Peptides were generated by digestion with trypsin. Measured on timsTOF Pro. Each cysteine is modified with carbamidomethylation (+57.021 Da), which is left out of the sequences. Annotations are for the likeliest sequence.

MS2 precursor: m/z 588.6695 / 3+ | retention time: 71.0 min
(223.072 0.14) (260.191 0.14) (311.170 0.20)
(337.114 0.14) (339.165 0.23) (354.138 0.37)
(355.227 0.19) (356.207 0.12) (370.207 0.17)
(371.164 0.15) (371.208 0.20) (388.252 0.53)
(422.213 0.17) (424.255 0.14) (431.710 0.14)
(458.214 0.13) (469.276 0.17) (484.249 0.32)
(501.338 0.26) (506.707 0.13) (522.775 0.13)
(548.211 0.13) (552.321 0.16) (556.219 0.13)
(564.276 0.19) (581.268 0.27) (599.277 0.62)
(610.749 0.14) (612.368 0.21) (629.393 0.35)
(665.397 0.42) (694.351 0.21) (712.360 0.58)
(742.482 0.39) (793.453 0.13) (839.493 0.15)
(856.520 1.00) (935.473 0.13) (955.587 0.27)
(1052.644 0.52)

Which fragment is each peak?
int(PVN) 311.170 | b3-H2O+ 339.165 | int(QIQ) 370.207 | int(QQN) 371.164 | y3+ 388.252 | int(NIPV) 424.255 | int(NLQI) 469.276 | int(QQNI) 484.249 | y4+ 501.338 | b5-H2O+ 581.268 | b5+ 599.277 | y5-NH3+ 612.368 | y5+ 629.393 | int(PVNLQI) 665.397 | b6-H2O+ 694.351 | b6+ 712.360 | y6+ 742.482 | y7-NH3+ 839.493 | y7+ 856.520 | y8+ 955.587 | y9+ 1052.644

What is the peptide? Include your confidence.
{"EVQQNIPVNLQIQLK": "99%"}

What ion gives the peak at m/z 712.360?
mz=712.360; ion=b6+; description=the first 6 residues (EVQQNI), charge 1+

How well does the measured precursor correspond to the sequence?
theoretical_mz=588.6720; error=-4.2 ppm.

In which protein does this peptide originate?
Alpha-2-macroglobulin (LOC113115116, A0A6P6QYB1, Carassius auratus), residues 1379 to 1393; number of other genes with the same peptide: 2.

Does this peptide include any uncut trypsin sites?
It has none.